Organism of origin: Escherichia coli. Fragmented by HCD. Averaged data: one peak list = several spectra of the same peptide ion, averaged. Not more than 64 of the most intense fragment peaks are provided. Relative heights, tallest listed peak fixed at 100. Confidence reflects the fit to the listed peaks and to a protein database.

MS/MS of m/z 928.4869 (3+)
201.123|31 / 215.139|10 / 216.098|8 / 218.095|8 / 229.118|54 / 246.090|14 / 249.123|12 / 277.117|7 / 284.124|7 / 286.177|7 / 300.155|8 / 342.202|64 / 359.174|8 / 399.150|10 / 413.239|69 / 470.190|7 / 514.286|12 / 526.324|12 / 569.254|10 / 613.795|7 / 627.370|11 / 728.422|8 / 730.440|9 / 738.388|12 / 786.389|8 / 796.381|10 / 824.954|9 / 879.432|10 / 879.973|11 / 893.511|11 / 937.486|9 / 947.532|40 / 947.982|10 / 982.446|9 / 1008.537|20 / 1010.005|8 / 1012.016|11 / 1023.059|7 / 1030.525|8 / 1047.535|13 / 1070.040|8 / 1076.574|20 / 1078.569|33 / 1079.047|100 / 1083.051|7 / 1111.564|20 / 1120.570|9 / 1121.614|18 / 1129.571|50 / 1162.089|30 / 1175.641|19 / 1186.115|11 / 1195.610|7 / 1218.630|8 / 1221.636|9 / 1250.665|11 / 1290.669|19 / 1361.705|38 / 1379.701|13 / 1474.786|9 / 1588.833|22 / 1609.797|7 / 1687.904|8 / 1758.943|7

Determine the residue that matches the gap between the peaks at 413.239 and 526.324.
The distance between the peaks is 113.085, which fits the residue mass of leucine or isoleucine (L/I), 113.084.

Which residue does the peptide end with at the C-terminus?
Arginine [R].

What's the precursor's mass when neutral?
The m/z less the proton mass (1.00728), all multiplied by 3, is 2782.439 Da.

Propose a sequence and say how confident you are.
DLLAITPGEN(deam)AVNIADVEPASELFKR
Assignment confidence: 99%

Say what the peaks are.
a2 = 201.123, int(IT) = 215.139, b2 = 229.118, int(PGE) = 284.124, int(AIT) = 286.177, int(IAD) = 300.155, b3 = 342.202, int(PGEN(deam)) = 399.150, b4 = 413.239, int(PGEN(deam)A) = 470.190, b5 = 526.324, int(PGEN(deam)AV) = 569.254, b6 = 627.370, y16++ = 879.973, y17++ = 937.486, y8 = 947.532, y19++ = 1030.525, y20-H2O++ = 1070.040, y9 = 1076.574, y20++ = 1079.047, y21-H2O++ = 1120.570, y21++ = 1129.571, y10 = 1175.641, y22++ = 1186.115, b12 = 1195.610, y23++ = 1221.636, y11 = 1290.669, y12 = 1361.705, y13 = 1474.786, y14 = 1588.833, y15 = 1687.904, y16 = 1758.943

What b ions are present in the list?
b2, b3, b4, b5, b6 and b12.

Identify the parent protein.
Glutamate synthase [NADPH] large chain (gltB, P09831), residues 832 to 857.